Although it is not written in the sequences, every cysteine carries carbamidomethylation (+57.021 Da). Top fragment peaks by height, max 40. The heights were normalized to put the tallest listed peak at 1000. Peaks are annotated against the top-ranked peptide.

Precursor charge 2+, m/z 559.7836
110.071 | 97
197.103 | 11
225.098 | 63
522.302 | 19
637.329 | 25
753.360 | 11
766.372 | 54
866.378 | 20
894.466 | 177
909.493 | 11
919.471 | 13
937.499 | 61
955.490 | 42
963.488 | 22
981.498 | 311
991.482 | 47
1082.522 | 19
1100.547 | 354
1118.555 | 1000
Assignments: y4 at 522.302; y5 +D at 637.329; y6 +E at 766.372; y7 +K at 894.466; y8 +S at 981.498; b2 +HS at 225.098; b6 at 753.360; y8-18 at 963.488; b8-18 at 919.471; a2 at 197.103; parent at 1118.555; H immonium at 110.071
Potential peptides:
* HSKEDRLAY (almost certain)
Modifications: none
Calculated mass: 1117.5516 Da
Mass error: +0.9 ppm
Share of listed intensity explained: 76%
Bond coverage: 6 of 8
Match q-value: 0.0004
Source protein: Transmembrane protein 101 (TMEM101, Q96IK0)
Residues whose order the peaks leave open: L7-Y9

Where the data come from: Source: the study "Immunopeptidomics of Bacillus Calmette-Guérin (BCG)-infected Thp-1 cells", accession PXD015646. Sample details: organism: Homo sapiens infected with Mycobacterium bovis BCG; strain: THP-1; material: macrophage-like cells (PMA-differentiated); treatment: infection with BCG-GFP; extract: HLA class I-bound peptides (W6/32 immunoprecipitation); fraction: pooled odd HPLC fractions. The peptides went into the measurement without being digested by a protease. Mass spectrometer: Orbitrap Fusion Lumos.